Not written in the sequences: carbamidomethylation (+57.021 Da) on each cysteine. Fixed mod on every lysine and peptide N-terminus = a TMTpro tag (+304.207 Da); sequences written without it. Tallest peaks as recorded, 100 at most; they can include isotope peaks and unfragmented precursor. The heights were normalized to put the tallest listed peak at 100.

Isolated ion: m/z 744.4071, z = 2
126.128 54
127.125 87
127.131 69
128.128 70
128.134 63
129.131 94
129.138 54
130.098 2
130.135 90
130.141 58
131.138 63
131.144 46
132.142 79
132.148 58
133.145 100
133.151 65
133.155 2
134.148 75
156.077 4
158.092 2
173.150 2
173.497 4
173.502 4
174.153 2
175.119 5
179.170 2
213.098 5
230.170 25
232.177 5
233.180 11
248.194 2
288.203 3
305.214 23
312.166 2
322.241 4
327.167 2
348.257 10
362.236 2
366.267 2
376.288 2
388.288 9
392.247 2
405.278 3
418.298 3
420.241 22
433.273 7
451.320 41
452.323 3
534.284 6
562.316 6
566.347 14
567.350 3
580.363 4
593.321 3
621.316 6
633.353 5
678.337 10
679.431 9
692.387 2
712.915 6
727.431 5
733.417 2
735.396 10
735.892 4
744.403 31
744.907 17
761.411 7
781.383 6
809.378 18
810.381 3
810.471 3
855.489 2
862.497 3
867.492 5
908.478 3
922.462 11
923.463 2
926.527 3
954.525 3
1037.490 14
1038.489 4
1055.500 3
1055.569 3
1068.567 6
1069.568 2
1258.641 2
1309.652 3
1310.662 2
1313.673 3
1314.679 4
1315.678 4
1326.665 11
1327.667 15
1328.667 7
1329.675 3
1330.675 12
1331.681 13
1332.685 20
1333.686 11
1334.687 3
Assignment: DNSGMIDK, 0.99
Modifications: only the fixed ones; Calculated monoisotopic mass: 1486.7947 Da; Precursor mass error: +3.3 ppm; Bond coverage: 7 of 7; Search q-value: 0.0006
Labelled peaks:
126.128,tag reporter
127.125,tag reporter
127.131,tag reporter
128.128,tag reporter
128.134,tag reporter
129.131,tag reporter
129.138,tag reporter
130.135,tag reporter
130.141,tag reporter
131.138,tag reporter
131.144,tag reporter
132.142,tag reporter
132.148,tag reporter
133.145,tag reporter
133.151,tag reporter
133.155,tag reporter
134.148,tag reporter
305.214,cleaved tag
392.247,a1
420.241,b1
451.320,y1
452.323,y1 M+1
534.284,b2
566.347,y2
567.350,y2 M+1
593.321,a3
621.316,b3
678.337,b4
679.431,y3
735.396,parent-H2O++
735.892,parent-H2O++ M+1
744.403,parent++
744.907,parent++ M+1
781.383,a5
809.378,b5
810.381,b5 M+1
810.471,y4
867.492,y5
922.462,b6
923.463,b6 M+1
954.525,y6
1037.490,b7
1038.489,b7 M+1
1068.567,y7
1069.568,y7 M+1

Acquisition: Organism: Rattus norvegicus. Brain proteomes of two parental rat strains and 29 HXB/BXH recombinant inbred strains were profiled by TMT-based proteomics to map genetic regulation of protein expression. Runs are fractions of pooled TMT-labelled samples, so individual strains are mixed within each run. Experimental condition: material: whole brain. Proteins were subjected to digestion with trypsin. Instrument = Orbitrap Fusion; fragmentation = HCD.